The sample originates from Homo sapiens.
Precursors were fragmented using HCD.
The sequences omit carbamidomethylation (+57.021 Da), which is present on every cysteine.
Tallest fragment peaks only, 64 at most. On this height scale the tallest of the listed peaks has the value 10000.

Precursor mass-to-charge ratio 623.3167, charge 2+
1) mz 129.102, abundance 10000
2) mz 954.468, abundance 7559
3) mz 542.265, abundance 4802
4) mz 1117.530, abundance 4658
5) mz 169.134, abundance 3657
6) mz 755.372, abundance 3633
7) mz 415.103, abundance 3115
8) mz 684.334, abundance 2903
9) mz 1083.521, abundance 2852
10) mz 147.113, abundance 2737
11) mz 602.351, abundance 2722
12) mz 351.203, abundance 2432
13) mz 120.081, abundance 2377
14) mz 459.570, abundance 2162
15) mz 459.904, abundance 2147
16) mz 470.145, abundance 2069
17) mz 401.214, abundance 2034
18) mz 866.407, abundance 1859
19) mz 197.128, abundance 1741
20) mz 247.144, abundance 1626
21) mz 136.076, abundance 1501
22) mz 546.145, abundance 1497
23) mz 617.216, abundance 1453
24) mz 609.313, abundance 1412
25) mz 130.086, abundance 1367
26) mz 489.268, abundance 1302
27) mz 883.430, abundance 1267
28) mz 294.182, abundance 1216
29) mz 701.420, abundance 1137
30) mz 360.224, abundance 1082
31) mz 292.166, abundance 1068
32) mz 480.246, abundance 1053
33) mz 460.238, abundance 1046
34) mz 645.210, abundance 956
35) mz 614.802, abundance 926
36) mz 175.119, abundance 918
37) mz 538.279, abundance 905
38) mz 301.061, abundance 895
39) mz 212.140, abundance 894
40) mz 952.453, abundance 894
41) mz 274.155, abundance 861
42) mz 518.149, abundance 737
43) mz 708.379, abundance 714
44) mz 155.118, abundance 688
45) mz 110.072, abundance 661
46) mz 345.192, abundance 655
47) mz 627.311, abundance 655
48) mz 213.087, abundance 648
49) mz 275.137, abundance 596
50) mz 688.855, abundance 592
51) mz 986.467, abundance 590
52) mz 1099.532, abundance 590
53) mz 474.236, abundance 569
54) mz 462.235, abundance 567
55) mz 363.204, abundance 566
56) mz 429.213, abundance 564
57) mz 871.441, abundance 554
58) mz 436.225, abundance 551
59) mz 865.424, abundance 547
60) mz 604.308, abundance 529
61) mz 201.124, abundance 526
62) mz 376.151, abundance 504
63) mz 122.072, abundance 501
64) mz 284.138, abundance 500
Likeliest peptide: KYAQAGFEGFK
Conf.: 99%
PTMs: none
Elemental formula: C59H84N14O16
Theoretical neutral mass: 1244.6190 Da
Share of listed intensity explained: 50%
Backbone bonds with an ion: 10 of 10
From protein: U5 small nuclear ribonucleoprotein 200 kDa helicase (SNRNP200, O75643)
Measured neutral mass: 1244.619 Da
Interpreted peaks:
1) mz 129.102, abundance 10000, id y1-18
2) mz 954.468, abundance 7559, id y9
3) mz 542.265, abundance 4802, id unassigned
4) mz 1117.530, abundance 4658, id y10
5) mz 169.134, abundance 3657, id unassigned
6) mz 755.372, abundance 3633, id y7
7) mz 415.103, abundance 3115, id unassigned
8) mz 684.334, abundance 2903, id y6
9) mz 1083.521, abundance 2852, id unassigned
10) mz 147.113, abundance 2737, id y1
11) mz 602.351, abundance 2722, id unassigned
12) mz 351.203, abundance 2432, id y3
13) mz 120.081, abundance 2377, id imm. F
14) mz 459.570, abundance 2162, id unassigned
15) mz 459.904, abundance 2147, id unassigned
16) mz 470.145, abundance 2069, id unassigned
17) mz 401.214, abundance 2034, id unassigned
18) mz 866.407, abundance 1859, id y8-17
19) mz 197.128, abundance 1741, id unassigned
20) mz 247.144, abundance 1626, id unassigned
21) mz 136.076, abundance 1501, id imm. Y
22) mz 546.145, abundance 1497, id unassigned
23) mz 617.216, abundance 1453, id unassigned
24) mz 609.313, abundance 1412, id unassigned
25) mz 130.086, abundance 1367, id y1-17
26) mz 489.268, abundance 1302, id unassigned
27) mz 883.430, abundance 1267, id y8
28) mz 294.182, abundance 1216, id y2
29) mz 701.420, abundance 1137, id unassigned
30) mz 360.224, abundance 1082, id unassigned
31) mz 292.166, abundance 1068, id b2
32) mz 480.246, abundance 1053, id y4
33) mz 460.238, abundance 1046, id unassigned
34) mz 645.210, abundance 956, id unassigned
35) mz 614.802, abundance 926, id prec-17^2+
36) mz 175.119, abundance 918, id unassigned
37) mz 538.279, abundance 905, id unassigned
38) mz 301.061, abundance 895, id unassigned
39) mz 212.140, abundance 894, id unassigned
40) mz 952.453, abundance 894, id b9
41) mz 274.155, abundance 861, id b2-18
42) mz 518.149, abundance 737, id unassigned
43) mz 708.379, abundance 714, id unassigned
44) mz 155.118, abundance 688, id unassigned
45) mz 110.072, abundance 661, id unassigned
46) mz 345.192, abundance 655, id b3-18
47) mz 627.311, abundance 655, id y5
48) mz 213.087, abundance 648, id unassigned
49) mz 275.137, abundance 596, id b2-17
50) mz 688.855, abundance 592, id unassigned
51) mz 986.467, abundance 590, id unassigned
52) mz 1099.532, abundance 590, id unassigned
53) mz 474.236, abundance 569, id b4-17
54) mz 462.235, abundance 567, id y4-18
55) mz 363.204, abundance 566, id b3
56) mz 429.213, abundance 564, id unassigned
57) mz 871.441, abundance 554, id unassigned
58) mz 436.225, abundance 551, id unassigned
59) mz 865.424, abundance 547, id y8-18
60) mz 604.308, abundance 529, id unassigned
61) mz 201.124, abundance 526, id unassigned
62) mz 376.151, abundance 504, id unassigned
63) mz 122.072, abundance 501, id unassigned
64) mz 284.138, abundance 500, id unassigned